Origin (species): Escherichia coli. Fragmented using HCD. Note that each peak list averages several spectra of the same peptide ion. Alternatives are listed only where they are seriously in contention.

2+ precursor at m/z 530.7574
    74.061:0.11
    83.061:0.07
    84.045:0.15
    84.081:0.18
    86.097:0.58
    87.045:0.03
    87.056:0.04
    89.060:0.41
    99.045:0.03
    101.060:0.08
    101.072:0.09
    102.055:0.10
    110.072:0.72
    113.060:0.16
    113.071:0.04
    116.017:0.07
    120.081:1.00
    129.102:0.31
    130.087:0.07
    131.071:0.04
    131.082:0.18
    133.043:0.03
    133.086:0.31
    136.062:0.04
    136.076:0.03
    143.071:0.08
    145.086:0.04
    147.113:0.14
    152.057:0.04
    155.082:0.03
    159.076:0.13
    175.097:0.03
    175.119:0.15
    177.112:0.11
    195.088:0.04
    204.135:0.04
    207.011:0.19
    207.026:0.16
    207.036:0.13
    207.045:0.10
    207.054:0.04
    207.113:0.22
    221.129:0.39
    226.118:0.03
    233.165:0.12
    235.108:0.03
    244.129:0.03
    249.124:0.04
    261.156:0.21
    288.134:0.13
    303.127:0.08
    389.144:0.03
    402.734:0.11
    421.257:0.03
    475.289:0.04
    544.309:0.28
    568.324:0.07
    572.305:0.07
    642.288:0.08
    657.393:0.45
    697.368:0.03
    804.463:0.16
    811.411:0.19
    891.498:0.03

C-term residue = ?
Lysine (K).

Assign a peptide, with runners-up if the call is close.
ASFLS(ph)TLNK
Estimated probability: 0.95

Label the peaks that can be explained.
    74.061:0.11 immonium T
    83.061:0.07 ?
    84.045:0.15 ?
    84.081:0.18 immonium K-NH3
    86.097:0.58 immonium L/I
    87.045:0.03 ?
    87.056:0.04 immonium N
    89.060:0.41 ?
    99.045:0.03 ?
    101.060:0.08 ?
    101.072:0.09 ?
    102.055:0.10 ?
    110.072:0.72 ?
    113.060:0.16 ?
    113.071:0.04 ?
    116.017:0.07 ?
    120.081:1.00 immonium F
    129.102:0.31 y(1)-H2O
    130.087:0.07 y(1)-NH3
    131.071:0.04 ?
    131.082:0.18 a(2)
    133.043:0.03 ?
    133.086:0.31 ?
    136.062:0.04 ?
    136.076:0.03 ?
    143.071:0.08 ?
    145.086:0.04 ?
    147.113:0.14 y(1)
    152.057:0.04 ?
    155.082:0.03 ?
    159.076:0.13 b(2)
    175.097:0.03 ?
    175.119:0.15 ?
    177.112:0.11 ?
    195.088:0.04 ?
    204.135:0.04 ?
    207.011:0.19 ?
    207.026:0.16 ?
    207.036:0.13 ?
    207.045:0.10 ?
    207.054:0.04 ?
    207.113:0.22 ?
    221.129:0.39 ?
    226.118:0.03 ?
    233.165:0.12 ?
    235.108:0.03 ?
    244.129:0.03 y(2)-NH3
    249.124:0.04 ?
    261.156:0.21 y(2)
    288.134:0.13 b(3)-H2O
    303.127:0.08 ?
    389.144:0.03 ?
    402.734:0.11 y(7)-H3PO4^2
    421.257:0.03 ?
    475.289:0.04 y(4)
    544.309:0.28 y(5)-H3PO4
    568.324:0.07 ?
    572.305:0.07 ?
    642.288:0.08 y(5)
    657.393:0.45 y(6)-H3PO4
    697.368:0.03 ?
    804.463:0.16 y(7)-H3PO4
    811.411:0.19 ?
    891.498:0.03 y(8)-H3PO4

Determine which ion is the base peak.
The peak at m/z 120.081 belongs to immonium F, i.e. the immonium ion of phenylalanine.

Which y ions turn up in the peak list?
y1, y2, y4 and y5.